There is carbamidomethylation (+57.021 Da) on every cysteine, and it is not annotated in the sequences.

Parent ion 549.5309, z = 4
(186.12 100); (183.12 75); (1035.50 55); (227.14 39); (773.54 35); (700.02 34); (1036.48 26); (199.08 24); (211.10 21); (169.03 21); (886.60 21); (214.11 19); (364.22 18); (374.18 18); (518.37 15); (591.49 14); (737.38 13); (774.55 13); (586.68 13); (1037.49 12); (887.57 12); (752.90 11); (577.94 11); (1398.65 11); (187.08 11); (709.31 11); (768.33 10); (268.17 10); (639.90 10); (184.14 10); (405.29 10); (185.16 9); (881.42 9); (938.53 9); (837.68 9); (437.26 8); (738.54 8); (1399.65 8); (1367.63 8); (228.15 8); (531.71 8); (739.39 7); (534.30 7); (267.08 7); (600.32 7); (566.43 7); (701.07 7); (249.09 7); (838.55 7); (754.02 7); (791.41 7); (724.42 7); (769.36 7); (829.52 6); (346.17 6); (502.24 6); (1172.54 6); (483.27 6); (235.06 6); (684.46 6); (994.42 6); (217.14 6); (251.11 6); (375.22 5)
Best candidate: NVPLPEFPEHPFQEEHLK[Label:13C(6)15N(2)]
Confidence: almost certain
Mods: a heavy SILAC label on K18 | Calculated mass: 2194.0939 Da | Precursor mass error: +0.3 ppm | Bonds covered: 12 of 17 | Protein match: Insulin-degrading enzyme (IDE, P14735) | Location: 282-299 | Order taken from the database: N1-V2, P3-L4, P8-E9, Q13-E14, L17-K18
Matched peaks:
268.17 y2 +LK[Label:13C(6)15N(2)]
405.29 y3 +H
534.30 y4 +E
791.41 y6 +QE
938.53 y7 +F
1035.50 y8 +P
518.37 y8++
1172.54 y9 +H
586.68 y9++
1398.65 y11 +PE
700.02 y11++
773.54 y12++ +F
837.68 y13++ +E
886.60 y14++ +P
591.49 y14+++
214.11 b2 +NV
251.11 y2-NH3
577.94 y9-H2O++
186.12 a2
1036.48 y8 isotope
1399.65 y11 isotope

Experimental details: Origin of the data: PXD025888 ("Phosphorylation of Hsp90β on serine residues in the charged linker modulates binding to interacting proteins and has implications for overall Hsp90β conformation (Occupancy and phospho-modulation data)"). Sample source (organism): Homo sapiens. The experiment used Orbitrap Fusion as its mass spectrometer. Fragments were measured at unit resolution, so match them within 0.5 m/z.